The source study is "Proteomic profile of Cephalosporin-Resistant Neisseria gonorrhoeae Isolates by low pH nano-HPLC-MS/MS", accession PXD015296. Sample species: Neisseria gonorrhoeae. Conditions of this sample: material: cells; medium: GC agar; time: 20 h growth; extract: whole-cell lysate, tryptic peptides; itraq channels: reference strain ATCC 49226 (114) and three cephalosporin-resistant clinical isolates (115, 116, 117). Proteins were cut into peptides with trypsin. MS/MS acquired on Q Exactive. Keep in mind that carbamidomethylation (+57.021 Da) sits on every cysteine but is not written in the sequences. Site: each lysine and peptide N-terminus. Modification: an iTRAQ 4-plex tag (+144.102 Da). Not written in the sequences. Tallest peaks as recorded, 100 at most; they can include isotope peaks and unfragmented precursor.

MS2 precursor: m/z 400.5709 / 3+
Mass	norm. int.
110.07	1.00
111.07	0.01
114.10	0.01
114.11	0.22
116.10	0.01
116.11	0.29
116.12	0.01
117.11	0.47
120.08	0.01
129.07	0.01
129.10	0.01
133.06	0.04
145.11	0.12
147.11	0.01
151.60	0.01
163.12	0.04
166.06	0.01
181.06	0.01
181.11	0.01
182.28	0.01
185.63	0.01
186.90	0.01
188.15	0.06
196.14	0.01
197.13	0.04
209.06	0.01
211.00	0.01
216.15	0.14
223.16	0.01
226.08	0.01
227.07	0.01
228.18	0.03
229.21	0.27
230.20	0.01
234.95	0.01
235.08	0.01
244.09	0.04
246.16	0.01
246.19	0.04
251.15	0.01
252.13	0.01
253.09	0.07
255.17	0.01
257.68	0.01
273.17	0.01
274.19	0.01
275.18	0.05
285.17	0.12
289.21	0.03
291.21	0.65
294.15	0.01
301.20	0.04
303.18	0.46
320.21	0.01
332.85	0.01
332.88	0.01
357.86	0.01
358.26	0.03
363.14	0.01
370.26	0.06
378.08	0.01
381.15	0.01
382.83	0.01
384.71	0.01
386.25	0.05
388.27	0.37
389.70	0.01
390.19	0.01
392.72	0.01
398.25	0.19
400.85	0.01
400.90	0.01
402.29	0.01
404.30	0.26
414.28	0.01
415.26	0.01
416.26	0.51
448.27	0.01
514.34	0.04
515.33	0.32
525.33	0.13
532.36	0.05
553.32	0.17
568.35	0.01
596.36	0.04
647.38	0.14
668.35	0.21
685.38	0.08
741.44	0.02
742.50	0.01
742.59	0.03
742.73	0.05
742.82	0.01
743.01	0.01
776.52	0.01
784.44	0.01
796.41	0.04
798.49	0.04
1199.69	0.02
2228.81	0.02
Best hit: ASIHDQIK
Est. probability: 0.99
Mods: only the fixed ones | Monoisotopic mass: 1198.6914 Da | Precursor error: -0.4 ppm | Share of listed intensity explained: 81% | Cleavages seen: 7 of 7 | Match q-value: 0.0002 | From protein: Glutaredoxin (grxD, A0A1D3ENC5) | Protein positions: 2-9 | Species: Neisseria gonorrhoeae | Observed mass: 1198.691 Da | Order not shown by the fragments: none
Marked peaks: 110.07 is imm. H, 114.10 is reporter, 114.11 is reporter, 116.10 is reporter, 116.11 is reporter, 116.12 is reporter, 117.11 is reporter, 145.11 is whole tag, 188.15 is a1, 216.15 is b1, 223.16 is internal IH-CO, 244.09 is internal DQ, 251.15 is internal IH, 253.09 is internal HD, 274.19 is y1-NH3, 275.18 is a2, 285.17 is b2-H2O, 291.21 is y1, 303.18 is b2, 381.15 is internal HDQ, 388.27 is a3, 389.70 is b6-H2O²⁺, 390.19 is b6-NH3²⁺, 392.72 is y5²⁺, 398.25 is b3-H2O, 404.30 is y2, 416.26 is b3, 514.34 is y3-H2O, 515.33 is y3-NH3, 532.36 is y3, 553.32 is b4, 647.38 is y4, 668.35 is b5, 784.44 is y5, 796.41 is b6, 1199.69 is prec